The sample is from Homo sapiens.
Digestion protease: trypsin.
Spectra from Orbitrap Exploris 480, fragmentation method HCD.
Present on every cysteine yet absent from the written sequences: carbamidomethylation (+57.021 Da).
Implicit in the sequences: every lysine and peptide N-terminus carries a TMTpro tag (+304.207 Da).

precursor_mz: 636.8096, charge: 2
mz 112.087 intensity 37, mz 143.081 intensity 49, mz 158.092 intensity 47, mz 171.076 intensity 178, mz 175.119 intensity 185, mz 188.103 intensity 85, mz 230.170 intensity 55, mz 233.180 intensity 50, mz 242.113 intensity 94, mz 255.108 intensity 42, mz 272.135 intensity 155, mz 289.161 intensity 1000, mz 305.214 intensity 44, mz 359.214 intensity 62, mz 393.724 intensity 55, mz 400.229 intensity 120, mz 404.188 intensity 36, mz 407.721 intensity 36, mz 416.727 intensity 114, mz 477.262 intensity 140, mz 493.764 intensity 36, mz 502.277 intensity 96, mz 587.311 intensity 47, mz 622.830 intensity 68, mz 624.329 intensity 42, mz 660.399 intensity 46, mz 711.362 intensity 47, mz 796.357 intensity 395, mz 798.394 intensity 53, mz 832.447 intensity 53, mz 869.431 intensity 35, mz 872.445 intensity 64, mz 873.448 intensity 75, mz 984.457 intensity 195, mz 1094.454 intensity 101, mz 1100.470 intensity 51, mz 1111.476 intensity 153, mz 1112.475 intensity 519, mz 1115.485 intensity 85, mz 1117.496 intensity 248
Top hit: GDFSSAN[Deamidated]NR (prob. 99%)
Modifications: deamidation on N7
Molecular formula: C46[13C]7H82N14[15N]2O20
Theoretical neutral mass: 1271.6067 Da
Explained intensity: 48%
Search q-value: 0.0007
Source protein: Fibrinogen alpha chain (FGA, P02671)
Position in protein: 115-123
Species: Homo sapiens
Ions assigned:
mz 112.087 intensity 37 <imm. R-NH3>, mz 143.081 intensity 49 <?>, mz 158.092 intensity 47 <y1-NH3>, mz 171.076 intensity 178 <?>, mz 175.119 intensity 185 <y1>, mz 188.103 intensity 85 <?>, mz 230.170 intensity 55 <?>, mz 233.180 intensity 50 <?>, mz 242.113 intensity 94 <?>, mz 255.108 intensity 42 <?>, mz 272.135 intensity 155 <y2-NH3>, mz 289.161 intensity 1000 <y2>, mz 305.214 intensity 44 <whole tag>, mz 359.214 intensity 62 <?>, mz 393.724 intensity 55 <?>, mz 400.229 intensity 120 <?>, mz 404.188 intensity 36 <y3>, mz 407.721 intensity 36 <?>, mz 416.727 intensity 114 <?>, mz 477.262 intensity 140 <b2>, mz 493.764 intensity 36 <?>, mz 502.277 intensity 96 <?>, mz 587.311 intensity 47 <?>, mz 622.830 intensity 68 <?>, mz 624.329 intensity 42 <b3>, mz 660.399 intensity 46 <?>, mz 711.362 intensity 47 <b4>, mz 796.357 intensity 395 <y7>, mz 798.394 intensity 53 <b5>, mz 832.447 intensity 53 <?>, mz 869.431 intensity 35 <b6>, mz 872.445 intensity 64 <?>, mz 873.448 intensity 75 <?>, mz 984.457 intensity 195 <b7>, mz 1094.454 intensity 101 <?>, mz 1100.470 intensity 51 <?>, mz 1111.476 intensity 153 <?>, mz 1112.475 intensity 519 <?>, mz 1115.485 intensity 85 <?>, mz 1117.496 intensity 248 <?>